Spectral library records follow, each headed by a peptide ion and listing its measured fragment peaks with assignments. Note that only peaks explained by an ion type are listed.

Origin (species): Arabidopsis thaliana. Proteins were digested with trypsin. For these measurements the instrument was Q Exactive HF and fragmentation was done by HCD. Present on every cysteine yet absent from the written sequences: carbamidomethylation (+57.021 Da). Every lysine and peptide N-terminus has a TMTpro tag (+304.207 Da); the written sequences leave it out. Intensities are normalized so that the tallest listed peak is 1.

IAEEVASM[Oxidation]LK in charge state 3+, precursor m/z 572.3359
• 102.055 — 0.19 [immonium E]
• 235.074 — 0.09 [int(SM[Oxidation])]
• 241.082 — 0.03 [int(EE-H2O)]
• 259.093 — 0.03 [int(EE)]
• 305.213 — 0.14 [cleaved tag]
• 390.303 — 0.07 [a1]
• 418.298 — 0.25 [b1]
• 451.319 — 0.77 [y1]
• 489.335 — 0.17 [b2]
• 564.403 — 0.44 [y2]
• 618.377 — 0.33 [b3]
• 647.441 — 0.06 [y3-CH4SO]
• 711.439 — 0.03 [y3]
• 719.425 — 0.09 [a4]
• 734.473 — 0.08 [y4-CH4SO]
• 747.419 — 1.00 [b4]
• 798.469 — 0.05 [y4]
• 805.508 — 0.04 [y5-CH4SO]
• 818.492 — 0.03 [a5]
• 846.488 — 0.16 [b5]
• 917.524 — 0.06 [b6]
• 986.544 — 0.06 [b7-H2O]
Conf.: 99%

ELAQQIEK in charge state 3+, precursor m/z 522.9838
• 101.072 — 0.44 [immonium Q]
• 102.056 — 0.10 [immonium E]
• 200.103 — 0.09 [int(AQ)]
• 226.164 — 0.03 [y1 2+]
• 257.125 — 0.04 [int(QQ)]
• 281.680 — 0.04 [y2-H2O 2+]
• 305.214 — 0.25 [cleaved tag]
• 406.262 — 0.07 [a1]
• 434.257 — 0.68 [b1]
• 451.320 — 0.71 [y1]
• 519.347 — 0.11 [a2]
• 529.331 — 0.03 [b2-H2O]
• 547.342 — 1.00 [b2]
• 562.353 — 0.17 [y2-H2O]
• 580.363 — 0.65 [y2]
• 590.388 — 0.07 [a3]
• 618.378 — 0.77 [b3]
• 693.447 — 0.19 [y3]
• 718.443 — 0.05 [a4]
• 746.437 — 0.30 [b4]
• 804.479 — 0.04 [y4-NH3]
• 857.467 — 0.03 [b5-NH3]
• 874.496 — 0.11 [b5]
Conf.: 99%

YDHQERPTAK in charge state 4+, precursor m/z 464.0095
• 101.071 — 0.37 [immonium Q]
• 102.055 — 0.06 [immonium E]
• 110.072 — 1.00 [immonium H]
• 112.087 — 0.06 [immonium R-NH3]
• 136.076 — 0.96 [immonium Y]
• 305.214 — 0.39 [cleaved tag]
• 440.283 — 0.07 [a1]
• 451.320 — 0.69 [y1]
• 468.278 — 0.19 [b1]
• 503.305 — 0.08 [y6 2+]
• 522.357 — 0.11 [y2]
• 567.334 — 0.16 [y7 2+]
• 583.305 — 0.51 [b2]
• 720.457 — 0.05 [y4]
Conf.: 99%

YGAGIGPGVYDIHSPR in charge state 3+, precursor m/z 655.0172
• 110.072 — 0.27 [immonium H]
• 136.076 — 0.36 [immonium Y]
• 155.082 — 0.32 [int(GP)]
• 175.119 — 0.14 [y1]
• 212.103 — 0.21 [int(GPG)]
• 248.635 — 0.06 [y4 2+]
• 254.150 — 0.06 [int(PGV)]
• 255.145 — 0.06 [y2-NH3]
• 272.172 — 0.16 [y2]
• 305.215 — 0.23 [cleaved tag]
• 359.205 — 0.19 [y3]
• 440.283 — 0.06 [a1]
• 468.278 — 0.15 [b1]
• 496.263 — 0.23 [y4]
• 525.300 — 0.19 [b2]
• 532.240 — 0.06 [int(PGVYD)]
• 568.343 — 0.07 [a3]
• 596.332 — 0.21 [b3]
• 609.347 — 0.45 [y5]
• 653.358 — 1.00 [b4]
• 724.374 — 0.23 [y6]
• 738.448 — 0.17 [a5]
• 766.442 — 0.26 [b5]
• 823.464 — 0.31 [b6]
• 887.437 — 0.42 [y7]
• 977.538 — 0.06 [b8]
• 986.506 — 0.08 [y8]
• 1043.527 — 0.21 [y9]
• 1140.581 — 0.12 [y10]
• 1197.602 — 0.12 [y11]
Conf.: 99%

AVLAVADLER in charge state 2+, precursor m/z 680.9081
• 102.055 — 0.24 [immonium E]
• 112.087 — 0.09 [immonium R-NH3]
• 158.092 — 0.14 [y1-NH3]
• 175.119 — 1.00 [y1]
• 305.214 — 0.62 [cleaved tag]
• 348.256 — 0.12 [a1]
• 376.251 — 0.38 [b1]
• 417.245 — 0.89 [y3]
• 475.319 — 0.31 [b2]
• 588.405 — 0.22 [b3]
• 659.443 — 0.37 [b4]
• 773.411 — 0.10 [y7]
• 944.574 — 0.16 [b7]
• 985.566 — 0.12 [y9]
Conf.: 99%

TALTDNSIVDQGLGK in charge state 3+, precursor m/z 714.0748
• 101.071 — 0.08 [immonium Q]
• 301.114 — 0.11 [int(DQG)]
• 305.214 — 0.41 [cleaved tag]
• 406.262 — 0.13 [b1]
• 451.320 — 0.83 [y1]
• 477.299 — 0.31 [b2]
• 508.342 — 1.00 [y2]
• 590.384 — 0.49 [b3]
• 621.426 — 0.27 [y3]
• 678.447 — 0.38 [y4]
• 691.432 — 0.26 [b4]
• 789.481 — 0.11 [y5-NH3]
• 806.455 — 0.35 [b5]
• 920.502 — 0.15 [b6]
• 921.528 — 0.16 [y6]
• 989.522 — 0.40 [b7-H2O]
• 1007.532 — 0.31 [b7]
Conf.: 99%